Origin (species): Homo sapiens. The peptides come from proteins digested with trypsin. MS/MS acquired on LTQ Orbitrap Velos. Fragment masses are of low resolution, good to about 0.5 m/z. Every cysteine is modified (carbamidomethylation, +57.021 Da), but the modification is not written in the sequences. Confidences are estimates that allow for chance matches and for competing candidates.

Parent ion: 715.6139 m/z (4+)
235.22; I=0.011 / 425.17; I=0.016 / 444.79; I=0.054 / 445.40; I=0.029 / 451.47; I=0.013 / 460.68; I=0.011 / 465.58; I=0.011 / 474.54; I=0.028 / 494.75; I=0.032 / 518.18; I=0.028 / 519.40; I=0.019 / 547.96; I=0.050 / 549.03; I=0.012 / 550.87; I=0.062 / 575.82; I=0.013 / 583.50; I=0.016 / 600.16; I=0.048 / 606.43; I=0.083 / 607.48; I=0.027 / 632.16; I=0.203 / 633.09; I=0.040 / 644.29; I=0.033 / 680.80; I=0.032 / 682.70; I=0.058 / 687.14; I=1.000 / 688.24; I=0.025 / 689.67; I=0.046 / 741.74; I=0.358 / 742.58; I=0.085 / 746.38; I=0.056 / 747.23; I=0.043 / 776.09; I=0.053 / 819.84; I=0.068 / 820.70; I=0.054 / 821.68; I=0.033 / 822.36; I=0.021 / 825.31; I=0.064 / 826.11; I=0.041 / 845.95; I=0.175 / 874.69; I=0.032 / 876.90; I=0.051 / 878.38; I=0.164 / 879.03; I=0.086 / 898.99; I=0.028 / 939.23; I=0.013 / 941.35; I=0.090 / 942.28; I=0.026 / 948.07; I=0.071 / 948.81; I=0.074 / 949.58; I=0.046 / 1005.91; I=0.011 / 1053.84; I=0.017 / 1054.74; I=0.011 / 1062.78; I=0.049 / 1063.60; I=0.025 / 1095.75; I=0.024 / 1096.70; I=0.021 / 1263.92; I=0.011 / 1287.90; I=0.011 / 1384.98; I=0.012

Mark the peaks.
y13 3+: 494.75
y5 or b11 2+: 606.43
y11 2+: 644.29
b12-H2O 2+: 680.80
y13 2+: 741.74
y14-H3PO4 2+: 776.09
y15 2+: 874.69
y23 3+: 878.38
y16-H3PO4 2+: 898.99

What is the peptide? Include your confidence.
{"QVAVRPQSVFVS[+79.9663]PPPKDNNLSCALR": "90%"}

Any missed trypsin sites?
Count: 1. Location: after K16.

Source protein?
SH3 and PX domain-containing protein 2A (SH3PXD2A, Q5TCZ1), residues 974 to 998.

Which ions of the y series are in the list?
y11, y13, y15 and y23.

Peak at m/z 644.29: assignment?
Ion: y11 2+. m/z: 644.29. Corresponds to the last 11 residues (PKDNNLSCALR), charge 2+.